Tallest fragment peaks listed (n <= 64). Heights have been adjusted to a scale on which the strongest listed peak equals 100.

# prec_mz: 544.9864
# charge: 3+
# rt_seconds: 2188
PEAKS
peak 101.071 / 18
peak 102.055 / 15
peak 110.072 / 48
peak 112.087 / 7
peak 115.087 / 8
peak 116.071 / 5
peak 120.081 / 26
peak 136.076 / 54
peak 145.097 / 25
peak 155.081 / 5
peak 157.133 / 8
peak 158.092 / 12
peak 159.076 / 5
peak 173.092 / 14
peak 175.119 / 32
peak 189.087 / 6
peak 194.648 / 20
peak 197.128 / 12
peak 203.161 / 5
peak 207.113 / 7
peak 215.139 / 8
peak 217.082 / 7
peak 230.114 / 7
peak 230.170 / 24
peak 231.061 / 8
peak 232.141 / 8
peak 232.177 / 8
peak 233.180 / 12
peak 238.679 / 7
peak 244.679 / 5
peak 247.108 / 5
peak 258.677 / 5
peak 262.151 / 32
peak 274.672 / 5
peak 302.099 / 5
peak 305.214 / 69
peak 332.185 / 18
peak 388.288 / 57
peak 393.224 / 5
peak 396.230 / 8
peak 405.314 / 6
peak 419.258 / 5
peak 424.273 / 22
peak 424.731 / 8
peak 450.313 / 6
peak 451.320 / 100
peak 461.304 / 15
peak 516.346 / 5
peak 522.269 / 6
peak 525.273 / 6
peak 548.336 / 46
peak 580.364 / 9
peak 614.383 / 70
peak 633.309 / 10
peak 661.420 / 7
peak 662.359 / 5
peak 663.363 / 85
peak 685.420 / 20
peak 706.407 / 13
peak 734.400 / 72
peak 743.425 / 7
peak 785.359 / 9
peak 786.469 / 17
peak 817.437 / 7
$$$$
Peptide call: K[TMTpro]DDAITAYK[TMTpro] - 95%
Mods: a TMTpro tag on K1 and a TMTpro tag on K9
Formula: C61[13C]14H123N13[15N]4O22
Cleavages seen: 7 of 8
Stretches of unproven order: K1-D2
Peak labels:
451.32 → y1
614.38 → y2
685.42 → y3
786.47 → y4
548.34 → b2
274.67 → b2++
663.36 → b3
332.19 → b3++
734.40 → b4
405.31 → a1
706.41 → a4
145.10 → internal TA-CO
155.08 → internal TA-H2O
173.09 → internal TA
197.13 → internal IT-H2O
215.14 → internal IT
231.06 → internal DD
302.10 → internal DDA
136.08 → imm. Y
305.21 → whole tag

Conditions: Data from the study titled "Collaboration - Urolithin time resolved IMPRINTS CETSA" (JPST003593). The sample was sourced from Homo sapiens. Sample details: strain: HEK293; material: cells; fraction: 8. Proteolysis was carried out with trypsin. These are HCD spectra acquired on Q Exactive.